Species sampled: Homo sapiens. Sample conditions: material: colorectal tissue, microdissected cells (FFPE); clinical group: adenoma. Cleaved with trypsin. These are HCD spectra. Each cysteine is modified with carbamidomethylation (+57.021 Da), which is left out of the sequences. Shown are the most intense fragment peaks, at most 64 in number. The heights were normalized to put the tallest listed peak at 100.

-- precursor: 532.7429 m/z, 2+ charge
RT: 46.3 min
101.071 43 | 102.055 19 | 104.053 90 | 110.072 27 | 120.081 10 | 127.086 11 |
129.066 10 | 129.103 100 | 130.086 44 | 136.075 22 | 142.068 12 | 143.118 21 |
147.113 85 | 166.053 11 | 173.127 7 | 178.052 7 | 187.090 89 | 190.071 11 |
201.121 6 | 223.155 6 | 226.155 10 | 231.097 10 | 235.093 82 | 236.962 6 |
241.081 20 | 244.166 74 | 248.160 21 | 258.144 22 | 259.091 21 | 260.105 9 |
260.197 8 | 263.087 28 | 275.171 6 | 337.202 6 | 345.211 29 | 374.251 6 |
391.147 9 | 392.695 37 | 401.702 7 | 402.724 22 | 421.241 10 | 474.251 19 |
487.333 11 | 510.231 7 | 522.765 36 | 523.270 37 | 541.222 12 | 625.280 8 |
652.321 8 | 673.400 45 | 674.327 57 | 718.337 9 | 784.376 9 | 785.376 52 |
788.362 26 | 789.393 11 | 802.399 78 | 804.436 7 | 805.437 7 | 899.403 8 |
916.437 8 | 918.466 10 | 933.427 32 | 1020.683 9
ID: MMQAEETPK, secure
Modifications: none
Theoretical neutral mass: 1063.4678 Da
Mass error: +3.2 ppm
Protein: Calcium-transporting ATPase type 2C member 2 (ATP2C2, O75185)
Species: Homo sapiens
Stretches of unproven order: A4-E5
Ion assignments:
* 129.103 = y1-H2O
* 104.053 = M immonium
* 147.113 = y1
* 235.093 = a2
* 802.399 = y7
* 244.166 = y2
* 674.327 = y6
* 785.376 = y7-NH3
* 130.086 = y1-NH3
* 101.071 = Q immonium
* 392.695 = y7-H2O^2
* 933.427 = y8
* 345.211 = y3
* 263.087 = b2
* 259.091 = int(EE)
* 241.081 = int(EE-H2O)
* 474.251 = y4
* 102.055 = E immonium
* 226.155 = y2-H2O
* 231.097 = int(ET)
* 391.147 = b3
* 784.376 = y7-H2O
* 260.105 = int(MQ)
* 401.702 = y7^2